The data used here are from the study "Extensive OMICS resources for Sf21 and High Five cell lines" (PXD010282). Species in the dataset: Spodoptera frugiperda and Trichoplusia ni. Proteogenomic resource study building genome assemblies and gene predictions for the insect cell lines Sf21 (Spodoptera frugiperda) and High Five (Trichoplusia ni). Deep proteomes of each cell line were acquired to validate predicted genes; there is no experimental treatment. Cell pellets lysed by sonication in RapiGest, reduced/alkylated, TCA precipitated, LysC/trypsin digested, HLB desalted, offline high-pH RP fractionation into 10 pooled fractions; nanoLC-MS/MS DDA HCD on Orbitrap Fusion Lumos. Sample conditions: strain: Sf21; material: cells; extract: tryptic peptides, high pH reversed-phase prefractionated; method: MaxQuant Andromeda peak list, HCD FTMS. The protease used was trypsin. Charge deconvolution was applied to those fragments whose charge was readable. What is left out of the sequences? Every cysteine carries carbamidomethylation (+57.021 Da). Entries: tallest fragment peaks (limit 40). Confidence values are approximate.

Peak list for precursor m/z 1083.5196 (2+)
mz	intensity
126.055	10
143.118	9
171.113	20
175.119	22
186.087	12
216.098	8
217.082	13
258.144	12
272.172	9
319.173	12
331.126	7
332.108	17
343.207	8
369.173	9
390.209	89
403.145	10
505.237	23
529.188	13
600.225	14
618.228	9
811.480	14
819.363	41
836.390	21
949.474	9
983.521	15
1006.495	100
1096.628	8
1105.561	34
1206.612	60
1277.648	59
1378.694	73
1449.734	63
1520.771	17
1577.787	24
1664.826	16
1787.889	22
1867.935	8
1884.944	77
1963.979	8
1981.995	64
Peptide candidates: {"VASEDSGAATATVGLW[+31.9898]IDAGSR": "90%"}
Modified residues: dioxidation on W16; Calculated monoisotopic mass: 2165.0237 Da; Explained intensity: 72%; Bond coverage: 17 of 21; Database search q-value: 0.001; Precursor neutral mass: 2165.025 Da
Peak labels: 143.118 a_2 | 171.113 b_2 | 175.119 y_1 | 216.098 internal-SGA | 217.082 internal-SE | 258.144 b_3 | 319.173 y_3 | 331.126 internal-DSGA | 332.108 internal-SED | 369.173 b_4-H2O | 390.209 y_4 | 403.145 internal-ASED | 505.237 y_5 | 819.363 y_7-NH3 | 836.390 y_7 | 949.474 y_8 | 1006.495 y_9 | 1105.561 y_10 | 1206.612 y_11 | 1277.648 y_12 | 1378.694 y_13 | 1449.734 y_14 | 1520.771 y_15 | 1577.787 y_16 | 1664.826 y_17